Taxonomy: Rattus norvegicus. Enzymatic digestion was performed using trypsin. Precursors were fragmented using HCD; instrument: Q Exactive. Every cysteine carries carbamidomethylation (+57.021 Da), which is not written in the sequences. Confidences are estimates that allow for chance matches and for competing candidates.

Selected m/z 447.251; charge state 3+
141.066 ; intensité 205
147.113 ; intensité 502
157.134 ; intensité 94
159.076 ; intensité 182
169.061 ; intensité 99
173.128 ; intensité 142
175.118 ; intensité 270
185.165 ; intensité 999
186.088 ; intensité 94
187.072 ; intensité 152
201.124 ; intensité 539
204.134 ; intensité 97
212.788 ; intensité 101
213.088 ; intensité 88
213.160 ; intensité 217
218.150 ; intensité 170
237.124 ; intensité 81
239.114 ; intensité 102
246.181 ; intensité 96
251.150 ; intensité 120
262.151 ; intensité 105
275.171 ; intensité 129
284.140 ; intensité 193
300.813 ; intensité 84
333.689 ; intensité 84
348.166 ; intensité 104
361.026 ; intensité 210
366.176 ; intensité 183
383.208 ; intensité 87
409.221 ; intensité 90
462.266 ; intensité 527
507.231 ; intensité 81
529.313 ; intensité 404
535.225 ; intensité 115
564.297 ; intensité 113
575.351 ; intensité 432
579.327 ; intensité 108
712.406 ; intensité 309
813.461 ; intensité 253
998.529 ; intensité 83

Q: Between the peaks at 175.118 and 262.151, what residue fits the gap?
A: The distance between the peaks is 87.033, which fits the residue mass of serine (S), 87.032.

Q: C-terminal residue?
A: The residue is arginine (R).

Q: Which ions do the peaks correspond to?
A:
159.076,internal EG-CO
169.061,internal EG-H2O
173.128,internal IS-CO
175.118,y1
185.165,a2
186.088,internal GQ
187.072,internal EG
201.124,internal IS
213.160,b2
239.114,internal TH
251.150,internal HI
262.151,y2
462.266,y4
564.297,y10 2+
575.351,y5
712.406,y6
813.461,y7
998.529,y9

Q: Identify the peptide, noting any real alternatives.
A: LVEGQTHISISR
Assignment confidence: high, 99%

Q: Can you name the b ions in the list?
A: b2.